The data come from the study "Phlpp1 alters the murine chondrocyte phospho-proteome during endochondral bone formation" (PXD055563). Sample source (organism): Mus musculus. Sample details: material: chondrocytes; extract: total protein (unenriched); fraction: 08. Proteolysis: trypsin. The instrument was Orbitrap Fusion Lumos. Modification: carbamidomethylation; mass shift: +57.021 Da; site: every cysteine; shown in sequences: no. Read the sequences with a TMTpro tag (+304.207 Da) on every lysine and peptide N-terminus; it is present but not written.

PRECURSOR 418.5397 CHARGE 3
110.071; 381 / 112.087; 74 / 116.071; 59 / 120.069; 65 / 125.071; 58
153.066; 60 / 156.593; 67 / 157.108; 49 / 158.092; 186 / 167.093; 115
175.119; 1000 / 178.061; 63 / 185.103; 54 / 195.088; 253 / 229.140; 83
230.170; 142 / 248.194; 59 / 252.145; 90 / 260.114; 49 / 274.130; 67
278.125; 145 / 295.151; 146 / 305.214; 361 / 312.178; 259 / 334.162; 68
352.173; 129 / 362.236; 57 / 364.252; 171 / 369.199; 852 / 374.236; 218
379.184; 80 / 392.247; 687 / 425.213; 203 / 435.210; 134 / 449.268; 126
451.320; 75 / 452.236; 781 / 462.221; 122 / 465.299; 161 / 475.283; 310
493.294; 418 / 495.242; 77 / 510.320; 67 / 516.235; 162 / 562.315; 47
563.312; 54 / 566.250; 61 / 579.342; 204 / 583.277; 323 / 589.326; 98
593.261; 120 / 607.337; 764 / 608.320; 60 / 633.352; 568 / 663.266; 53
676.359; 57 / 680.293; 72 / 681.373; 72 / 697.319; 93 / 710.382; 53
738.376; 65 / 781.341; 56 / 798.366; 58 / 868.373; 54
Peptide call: STNMM(ox)GHR - 99%
Modified residues: oxidation on M5 | Elemental formula: C43[13C]7H85N15[15N]2O16S2 | Calculated monoisotopic mass: 1252.5977 Da | Precursor error: -0.4 ppm | Matched intensity: 71% | Backbone bonds with an ion: 7 of 7 | Protein match: Translocation protein SEC62 (Sec62, Q8BU14)
Fragment matches:
110.071,immonium H
112.087,immonium R-17
156.593,y2^2
157.108,y1-18
158.092,y1-17
167.093,int(GH-28)
175.119,y1
185.103,y3^2
195.088,int(GH)
295.151,y2-17
305.214,tag ion
312.178,y2
352.173,y3-17
364.252,a1
369.199,y3
392.247,b1
452.236,y4-64
465.299,a2
475.283,b2-18
493.294,b2
516.235,y4
579.342,a3
583.277,y5-64
589.326,b3-18
607.337,b3
697.319,y6-64
710.382,a4
738.376,b4
798.366,y7-64